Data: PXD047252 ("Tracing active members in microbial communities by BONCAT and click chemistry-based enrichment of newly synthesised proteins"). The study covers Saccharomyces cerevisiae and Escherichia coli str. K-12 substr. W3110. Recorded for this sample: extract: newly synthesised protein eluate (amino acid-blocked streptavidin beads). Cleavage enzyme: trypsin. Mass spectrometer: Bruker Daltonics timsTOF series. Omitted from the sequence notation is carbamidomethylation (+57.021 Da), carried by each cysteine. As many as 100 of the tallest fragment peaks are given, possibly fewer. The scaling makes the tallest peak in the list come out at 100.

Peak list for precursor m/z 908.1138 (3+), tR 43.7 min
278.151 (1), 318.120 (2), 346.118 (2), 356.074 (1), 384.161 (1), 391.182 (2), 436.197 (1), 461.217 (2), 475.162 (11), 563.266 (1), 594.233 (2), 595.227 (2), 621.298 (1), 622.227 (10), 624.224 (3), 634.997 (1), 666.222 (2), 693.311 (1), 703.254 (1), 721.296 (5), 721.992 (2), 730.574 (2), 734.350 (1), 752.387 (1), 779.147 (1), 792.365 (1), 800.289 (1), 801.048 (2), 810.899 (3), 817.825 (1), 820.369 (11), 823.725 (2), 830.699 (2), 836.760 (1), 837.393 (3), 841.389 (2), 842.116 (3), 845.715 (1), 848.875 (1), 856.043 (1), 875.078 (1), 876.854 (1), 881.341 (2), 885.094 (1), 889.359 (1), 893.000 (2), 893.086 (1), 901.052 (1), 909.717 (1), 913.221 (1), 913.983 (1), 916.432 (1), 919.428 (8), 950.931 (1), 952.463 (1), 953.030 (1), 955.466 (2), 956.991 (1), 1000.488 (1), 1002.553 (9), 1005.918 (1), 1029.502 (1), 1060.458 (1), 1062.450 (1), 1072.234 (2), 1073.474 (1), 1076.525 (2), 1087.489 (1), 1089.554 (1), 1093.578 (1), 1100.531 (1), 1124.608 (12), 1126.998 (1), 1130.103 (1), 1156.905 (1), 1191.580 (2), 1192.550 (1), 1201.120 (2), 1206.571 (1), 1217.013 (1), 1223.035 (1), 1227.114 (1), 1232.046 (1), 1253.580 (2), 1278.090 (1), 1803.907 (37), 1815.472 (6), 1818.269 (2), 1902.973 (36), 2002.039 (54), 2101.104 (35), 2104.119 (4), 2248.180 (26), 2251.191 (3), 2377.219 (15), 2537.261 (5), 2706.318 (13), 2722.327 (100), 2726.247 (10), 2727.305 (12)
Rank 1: AGGCEFVVVPEVEFSREDLVNEIK
Confidence: 90%
Molecular formula: C120H188N30O40S; Intensity explained: 69%; Backbone bonds with an ion: 7 of 23; Protein: ATP-dependent 6-phosphofructokinase isozyme 1 (pfkA, P0A797); Position in protein: 184-207; Residues whose order the peaks leave open: A1-G3, P10-K24
Annotation: 318.120 = a4 | 346.118 = b4 | 475.162 = b5 | 594.233 = a6 | 622.227 = b6 | 721.296 = b7 | 792.365 = a8 | 820.369 = b8 | 919.428 = b9 | 1124.608 = y19(2+) | 1803.907 = y15 | 1902.973 = y16 | 2002.039 = y17 | 2101.104 = y18 | 2248.180 = y19 | 2377.219 = y20 | 2537.261 = y21 | 2722.327 = prec